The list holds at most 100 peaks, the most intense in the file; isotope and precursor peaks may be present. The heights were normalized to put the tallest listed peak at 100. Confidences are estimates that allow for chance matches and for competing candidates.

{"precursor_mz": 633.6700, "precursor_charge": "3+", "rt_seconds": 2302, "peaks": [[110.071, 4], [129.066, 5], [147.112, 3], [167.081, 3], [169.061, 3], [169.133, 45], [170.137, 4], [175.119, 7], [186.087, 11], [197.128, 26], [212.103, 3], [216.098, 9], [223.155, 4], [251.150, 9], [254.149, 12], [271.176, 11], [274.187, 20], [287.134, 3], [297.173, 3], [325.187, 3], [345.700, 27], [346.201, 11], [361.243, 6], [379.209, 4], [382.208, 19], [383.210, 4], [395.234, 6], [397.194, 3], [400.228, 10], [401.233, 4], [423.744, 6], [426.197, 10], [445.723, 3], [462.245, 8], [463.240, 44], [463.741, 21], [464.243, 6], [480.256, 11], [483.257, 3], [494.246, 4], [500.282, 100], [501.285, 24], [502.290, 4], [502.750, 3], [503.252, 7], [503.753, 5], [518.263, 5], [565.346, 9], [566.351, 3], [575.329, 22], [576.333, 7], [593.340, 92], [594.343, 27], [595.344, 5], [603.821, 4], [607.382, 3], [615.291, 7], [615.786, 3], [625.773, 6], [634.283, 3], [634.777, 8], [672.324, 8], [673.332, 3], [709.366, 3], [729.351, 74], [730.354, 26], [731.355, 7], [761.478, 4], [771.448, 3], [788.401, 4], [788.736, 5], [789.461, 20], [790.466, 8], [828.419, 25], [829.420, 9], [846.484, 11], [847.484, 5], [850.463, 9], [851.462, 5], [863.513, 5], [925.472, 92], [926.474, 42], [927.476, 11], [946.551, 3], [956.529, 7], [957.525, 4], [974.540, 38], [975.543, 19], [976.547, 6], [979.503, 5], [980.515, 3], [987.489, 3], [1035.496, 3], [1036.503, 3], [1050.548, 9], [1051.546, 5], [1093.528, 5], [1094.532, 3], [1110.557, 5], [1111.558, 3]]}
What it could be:
1. HLGATLPVGQPVGGDPEVR, probability 90%
Monoisotopic mass: 1898.0010 Da
Bonds covered: 14 of 18
Taxon: Homo sapiens
Residues whose order the peaks leave open: H1-L2, G3-A4, G14-D15, P16-E17
Assigned peaks: 500.282 y4, 593.340 b6, 925.472 y9, 729.351 y7, 169.133 int. PV-CO, 463.240 y9++, 926.474 y9 isotope, 974.540 b10, 345.700 b7++, 594.343 b6 isotope, 197.128 int. PV, 730.354 y7 isotope, 828.419 y8, 501.285 y4 isotope, 575.329 b6-H2O, 463.741 y9++ isotope, 789.461 b8, 274.187 y2, 382.208 int. PVGQ, 975.543 b10 isotope, 254.149 int. PVG, 480.256 b5, 927.476 y9 2nd isotope, 346.201 b7++ isotope, 186.087 int. GQ, 846.484 b9, 426.197 int. PVGGD, 829.420 y8 isotope, 251.150 b2, 565.346 a6, 672.324 y6, 790.466 b8 isotope, 462.245 b5-H2O, 731.355 y7 2nd isotope, 175.119 y1, 956.529 b10-H2O, 576.333 b6-H2O isotope, 423.744 b9++, 976.547 b10 2nd isotope, 395.234 b8++, 464.243 y9++ 2nd isotope, 595.344 b6 2nd isotope, 518.263 y10-H2O++, 129.066 int. GA, 1110.557 y11, 847.484 b9 isotope, 1093.528 y11-NH3, 383.210 int. PVGQ isotope, 170.137 int. PV-CO isotope, 110.071 immonium H, 379.209 b4, 957.525 b10-H2O isotope, 502.290 y4 2nd isotope, 223.155 a2, 1036.503 y10-NH3, 771.448 b8-H2O, 483.257 y4-NH3, 1111.558 y11 isotope, 946.551 a10, 297.173 b6++, 1094.532 y11-NH3 isotope, 566.351 a6 isotope, 325.187 int. QPV, 673.332 y6 isotope

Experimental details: This sample is of Homo sapiens origin. Fragmentation by HCD.